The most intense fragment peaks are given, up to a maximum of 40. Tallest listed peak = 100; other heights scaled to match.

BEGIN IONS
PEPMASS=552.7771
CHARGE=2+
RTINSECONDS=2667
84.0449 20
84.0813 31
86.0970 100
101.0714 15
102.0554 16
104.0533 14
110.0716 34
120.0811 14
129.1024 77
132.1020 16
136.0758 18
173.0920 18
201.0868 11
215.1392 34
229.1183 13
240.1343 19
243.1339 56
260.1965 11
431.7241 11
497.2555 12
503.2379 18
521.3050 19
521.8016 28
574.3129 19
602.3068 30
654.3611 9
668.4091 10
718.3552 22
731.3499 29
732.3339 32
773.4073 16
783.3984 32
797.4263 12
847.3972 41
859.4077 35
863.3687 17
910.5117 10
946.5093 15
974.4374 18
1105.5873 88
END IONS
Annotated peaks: 84.0449: immonium E-H2O, 86.0970: immonium L/I, 101.0714: immonium Q, 102.0554: immonium E, 104.0533: immonium M, 132.1020: y1, 229.1183: y2-NH3, 503.2379: b4, 574.3129: a5, 602.3068: b5, 731.3499: b6, 859.4077: b7
ID: SRMQVEQNL
Assignment confidence: near certain
Modified residues: none
Molecular formula: C44H77N15O16S
Cleavages seen: 5 of 8
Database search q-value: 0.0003
From protein: Lysine-specific demethylase 4C (KDM4C, Q9H3R0)
Position in protein: 436-444
Organism: Homo sapiens
Residues the ladder does not order: S1-Q4

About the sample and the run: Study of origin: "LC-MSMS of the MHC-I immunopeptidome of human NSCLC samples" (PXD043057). The sample material stems from Homo sapiens. Sample details: material: lung tumor tissue; clinical group: non-small cell lung carcinoma; extract: MHC class I immunoprecipitation (W6/32), eluted peptides. A protease was not used on the sample before the peptides were measured. The experiment used orbitrap as its mass spectrometer.